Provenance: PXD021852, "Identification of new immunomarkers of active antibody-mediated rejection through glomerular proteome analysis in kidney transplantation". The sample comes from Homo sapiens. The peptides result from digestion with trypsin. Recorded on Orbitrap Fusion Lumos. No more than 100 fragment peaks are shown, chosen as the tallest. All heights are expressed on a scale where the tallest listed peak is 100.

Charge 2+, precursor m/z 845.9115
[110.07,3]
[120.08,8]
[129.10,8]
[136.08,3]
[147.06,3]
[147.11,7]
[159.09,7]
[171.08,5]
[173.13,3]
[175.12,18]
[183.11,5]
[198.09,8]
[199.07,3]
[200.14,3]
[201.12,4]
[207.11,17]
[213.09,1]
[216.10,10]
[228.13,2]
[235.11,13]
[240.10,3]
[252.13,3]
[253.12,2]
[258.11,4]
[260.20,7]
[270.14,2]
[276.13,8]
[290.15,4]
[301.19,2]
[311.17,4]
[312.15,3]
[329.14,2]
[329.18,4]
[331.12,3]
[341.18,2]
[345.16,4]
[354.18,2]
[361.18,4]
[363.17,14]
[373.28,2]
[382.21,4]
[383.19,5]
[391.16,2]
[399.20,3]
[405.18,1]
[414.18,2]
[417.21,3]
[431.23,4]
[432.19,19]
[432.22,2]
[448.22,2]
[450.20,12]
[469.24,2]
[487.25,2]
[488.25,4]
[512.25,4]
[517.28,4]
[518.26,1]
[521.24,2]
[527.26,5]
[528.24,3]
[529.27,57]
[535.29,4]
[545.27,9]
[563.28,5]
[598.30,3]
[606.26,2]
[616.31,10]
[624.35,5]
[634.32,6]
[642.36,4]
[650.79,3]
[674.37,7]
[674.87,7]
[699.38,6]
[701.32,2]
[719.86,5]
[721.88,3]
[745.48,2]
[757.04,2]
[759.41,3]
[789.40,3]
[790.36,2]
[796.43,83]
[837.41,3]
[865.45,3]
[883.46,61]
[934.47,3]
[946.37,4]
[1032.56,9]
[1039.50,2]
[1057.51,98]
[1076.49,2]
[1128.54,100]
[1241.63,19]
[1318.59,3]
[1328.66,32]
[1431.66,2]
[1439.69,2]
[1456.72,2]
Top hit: SFQSLAC[+71.0371]SPGLPAADR
Estimated probability: 90%
Mods: propionamide on C7
Error: -3.6 ppm
Matched intensity: 78%
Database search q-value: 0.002
Protein's organism: Homo sapiens
Measured neutral mass: 1689.808 Da
Order not fixed by the main ion series: S1-F2
Peak identities:
175.12 y1+
290.15 y2+
361.18 y3+
432.22 y4+
529.27 y5+
642.36 y6+
699.38 y7+
796.43 y8+
883.46 y9+
1057.51 y10+
1128.54 y11+
1241.63 y12+
1328.66 y13+
1456.72 y14+
235.11 b2+
363.17 b3+
450.20 b4+
563.28 b5+
634.32 b6+
512.25 y5-NH3+
624.35 y6-H2O+
865.45 y9-H2O+
1039.50 y10-H2O+
1439.69 y14-NH3+
719.86 y14-H2O++
345.16 b3-H2O+
432.19 b4-H2O+
545.27 b5-H2O+
616.31 b6-H2O+
790.36 b7-H2O+
207.11 a2+
535.29 a5+
173.13 internal SL-CO
183.11 internal SL-H2O
198.09 internal QS-H2O
201.12 internal SL
216.10 internal QS
258.11 internal AAD
276.13 internal FQ
311.17 internal QSL-H2O
329.18 internal QSL
120.08 F immonium